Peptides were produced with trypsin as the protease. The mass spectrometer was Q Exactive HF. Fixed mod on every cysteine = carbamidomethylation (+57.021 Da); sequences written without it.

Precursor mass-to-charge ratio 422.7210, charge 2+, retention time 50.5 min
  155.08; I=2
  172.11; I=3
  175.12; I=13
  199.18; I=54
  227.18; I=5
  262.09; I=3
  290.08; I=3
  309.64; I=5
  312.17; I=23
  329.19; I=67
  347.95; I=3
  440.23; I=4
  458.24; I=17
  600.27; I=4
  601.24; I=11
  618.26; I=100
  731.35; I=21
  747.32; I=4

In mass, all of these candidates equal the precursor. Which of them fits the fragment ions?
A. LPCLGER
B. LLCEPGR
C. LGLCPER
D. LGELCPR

(B)
b and y ions matched in the spectrum: 2 for A, 7 for B, 2 for C and 2 for D.

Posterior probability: 0.99
Interpreted peaks: 618.26 is y5, 329.19 is y3, 199.18 is a2, 312.17 is y3-NH3, 731.35 is y6, 458.24 is y4, 175.12 is y1, 601.24 is y5-NH3, 227.18 is b2, 309.64 is y5²⁺, 440.23 is y4-H2O, 290.08 is int CE, 262.09 is int CE-CO, 155.08 is int PG